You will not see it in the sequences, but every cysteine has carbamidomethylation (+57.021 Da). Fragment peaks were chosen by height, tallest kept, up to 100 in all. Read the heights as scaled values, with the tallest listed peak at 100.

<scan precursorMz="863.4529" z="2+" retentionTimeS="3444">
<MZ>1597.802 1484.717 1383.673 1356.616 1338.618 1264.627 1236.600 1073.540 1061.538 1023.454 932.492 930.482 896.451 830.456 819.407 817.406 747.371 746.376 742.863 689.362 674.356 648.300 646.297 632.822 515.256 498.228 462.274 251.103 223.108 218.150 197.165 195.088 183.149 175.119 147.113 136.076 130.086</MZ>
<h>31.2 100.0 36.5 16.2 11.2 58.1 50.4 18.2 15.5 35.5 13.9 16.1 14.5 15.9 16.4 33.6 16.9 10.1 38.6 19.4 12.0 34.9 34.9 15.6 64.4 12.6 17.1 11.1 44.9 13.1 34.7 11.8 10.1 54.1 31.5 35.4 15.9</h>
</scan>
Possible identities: {"KITFYQDRPDIMAK": "high, 99%"}
PTMs: none | Theoretical neutral mass: 1724.8920 Da | Share of listed intensity explained: 51% | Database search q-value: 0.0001 | From protein: Aminopeptidase N (KK1_011902, A0A151TF15) | Protein positions: 188-201 | Taxon: Cajanus cajan | Observed mass: 1724.891 Da
Peak labels: y1-NH3+ at 130.086 | immonium Y at 136.076 | y1+ at 147.113 | y2+ at 218.150 | y4+ at 462.274 | b10++ at 632.822 | y6+ at 674.356 | b11++ at 689.362 | y12++ at 742.863 | y7+ at 830.456 | b7+ at 896.451 | y9+ at 1073.540 | y10+ at 1236.600 | b10+ at 1264.627 | y11+ at 1383.673 | y12+ at 1484.717 | y13+ at 1597.802

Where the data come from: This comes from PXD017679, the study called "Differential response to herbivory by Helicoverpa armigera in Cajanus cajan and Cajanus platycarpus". Taxon: Cajanus cajan. Proteolytic enzyme: trypsin. Instrument for these spectra: Q Exactive HF.